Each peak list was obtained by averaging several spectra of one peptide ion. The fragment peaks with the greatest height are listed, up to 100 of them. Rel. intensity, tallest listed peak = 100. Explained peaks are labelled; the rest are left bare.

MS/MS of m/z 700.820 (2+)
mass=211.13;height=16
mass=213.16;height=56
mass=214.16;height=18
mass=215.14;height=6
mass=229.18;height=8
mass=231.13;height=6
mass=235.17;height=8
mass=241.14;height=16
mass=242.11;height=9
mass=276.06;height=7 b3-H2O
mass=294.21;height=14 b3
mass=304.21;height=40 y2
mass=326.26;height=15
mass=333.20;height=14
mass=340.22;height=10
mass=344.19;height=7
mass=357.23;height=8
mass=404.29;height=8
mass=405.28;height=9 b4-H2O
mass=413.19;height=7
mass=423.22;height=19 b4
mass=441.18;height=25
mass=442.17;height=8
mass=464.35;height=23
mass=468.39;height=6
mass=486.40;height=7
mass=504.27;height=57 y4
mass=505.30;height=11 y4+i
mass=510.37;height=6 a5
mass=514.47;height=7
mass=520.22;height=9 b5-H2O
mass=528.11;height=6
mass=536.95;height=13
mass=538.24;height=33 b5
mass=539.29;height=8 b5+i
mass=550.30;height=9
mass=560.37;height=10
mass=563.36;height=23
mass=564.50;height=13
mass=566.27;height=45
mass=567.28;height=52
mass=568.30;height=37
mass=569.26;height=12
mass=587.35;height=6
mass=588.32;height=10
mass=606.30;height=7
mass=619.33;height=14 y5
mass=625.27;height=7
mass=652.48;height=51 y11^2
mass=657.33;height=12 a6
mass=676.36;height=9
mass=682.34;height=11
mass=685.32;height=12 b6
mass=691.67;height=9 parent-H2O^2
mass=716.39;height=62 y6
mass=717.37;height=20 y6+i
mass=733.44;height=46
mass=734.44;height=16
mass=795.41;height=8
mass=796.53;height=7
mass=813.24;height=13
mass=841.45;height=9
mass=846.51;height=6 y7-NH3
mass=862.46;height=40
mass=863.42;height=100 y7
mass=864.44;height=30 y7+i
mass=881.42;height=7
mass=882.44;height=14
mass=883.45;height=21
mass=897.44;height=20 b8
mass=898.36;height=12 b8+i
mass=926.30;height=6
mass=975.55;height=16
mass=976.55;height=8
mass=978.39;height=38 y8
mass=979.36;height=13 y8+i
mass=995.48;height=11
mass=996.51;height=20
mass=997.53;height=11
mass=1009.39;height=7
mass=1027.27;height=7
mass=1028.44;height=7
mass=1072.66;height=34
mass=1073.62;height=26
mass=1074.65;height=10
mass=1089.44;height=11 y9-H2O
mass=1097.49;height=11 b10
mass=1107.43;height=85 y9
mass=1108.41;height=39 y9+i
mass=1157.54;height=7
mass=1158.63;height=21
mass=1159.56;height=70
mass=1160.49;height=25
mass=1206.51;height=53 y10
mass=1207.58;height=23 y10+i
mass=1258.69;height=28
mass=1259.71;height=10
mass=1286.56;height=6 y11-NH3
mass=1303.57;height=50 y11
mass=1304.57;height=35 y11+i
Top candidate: PPVEDFPDAEER
P(correct): 0.99
PTMs: none; Matched intensity: 47%; Protein match: DNA helicase IV (helD, P15038); Protein's organism: Escherichia coli; Stretches of unproven order: A9-E10, E11-R12

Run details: Sample origin: Escherichia coli. Fragmentation used: HCD. Low-resolution MS/MS; allow 0.5 m/z on fragment masses.